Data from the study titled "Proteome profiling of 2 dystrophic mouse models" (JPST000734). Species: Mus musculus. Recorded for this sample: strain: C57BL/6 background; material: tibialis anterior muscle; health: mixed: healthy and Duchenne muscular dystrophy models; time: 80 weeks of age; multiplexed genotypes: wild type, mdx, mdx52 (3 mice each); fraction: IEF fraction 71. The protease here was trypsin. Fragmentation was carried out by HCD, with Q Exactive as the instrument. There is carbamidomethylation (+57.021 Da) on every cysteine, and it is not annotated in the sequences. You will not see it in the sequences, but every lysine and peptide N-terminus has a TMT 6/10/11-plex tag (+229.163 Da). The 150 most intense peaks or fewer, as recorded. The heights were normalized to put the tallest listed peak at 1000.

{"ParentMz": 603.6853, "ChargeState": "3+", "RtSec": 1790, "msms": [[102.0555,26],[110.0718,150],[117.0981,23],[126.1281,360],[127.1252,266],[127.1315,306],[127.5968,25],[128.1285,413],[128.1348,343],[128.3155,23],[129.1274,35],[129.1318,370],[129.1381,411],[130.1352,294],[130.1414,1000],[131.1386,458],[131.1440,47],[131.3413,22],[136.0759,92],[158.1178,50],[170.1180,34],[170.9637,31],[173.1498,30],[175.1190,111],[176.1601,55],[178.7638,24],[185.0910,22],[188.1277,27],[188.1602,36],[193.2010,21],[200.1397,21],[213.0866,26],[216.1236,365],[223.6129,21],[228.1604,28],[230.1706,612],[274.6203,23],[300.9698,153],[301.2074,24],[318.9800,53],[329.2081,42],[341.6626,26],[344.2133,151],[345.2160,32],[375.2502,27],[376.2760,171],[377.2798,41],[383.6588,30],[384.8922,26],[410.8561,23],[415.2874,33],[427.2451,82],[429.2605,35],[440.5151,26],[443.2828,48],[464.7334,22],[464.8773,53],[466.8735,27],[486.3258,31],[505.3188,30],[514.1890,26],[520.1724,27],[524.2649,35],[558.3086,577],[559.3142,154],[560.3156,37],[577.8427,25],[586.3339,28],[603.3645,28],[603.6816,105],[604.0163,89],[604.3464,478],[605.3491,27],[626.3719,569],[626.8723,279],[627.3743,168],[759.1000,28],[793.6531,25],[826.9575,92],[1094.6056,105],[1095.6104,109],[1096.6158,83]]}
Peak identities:
376.2760,y1
505.3188,y2
577.8427,y5²⁺
626.3719,y6²⁺
344.2133,b1
443.2828,b2
558.3086,b3
415.2874,a2
603.6816,parent³⁺
102.0555,immonium E
136.0759,immonium Y
230.1706,cleaved tag
126.1281,reporter ion
127.1252,reporter ion
127.1315,reporter ion
128.1285,reporter ion
128.1348,reporter ion
129.1274,reporter ion
129.1318,reporter ion
129.1381,reporter ion
130.1352,reporter ion
130.1414,reporter ion
131.1386,reporter ion
131.1440,reporter ion
345.2160,b1 M+1
377.2798,y1 M+1
559.3142,b3 M+1
560.3156,b3 M+2
604.0163,parent³⁺ M+1
626.8723,y6²⁺ M+1
627.3743,y6²⁺ M+2
Peptide call: NVDPKEYEK (confidence 0.98)
Elemental formula: C73[13C]12H136N15[15N]3O24
Calculated monoisotopic mass: 1808.0288 Da
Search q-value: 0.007
Measured neutral mass: 1808.034 Da
Stretches of unproven order: K5-Y7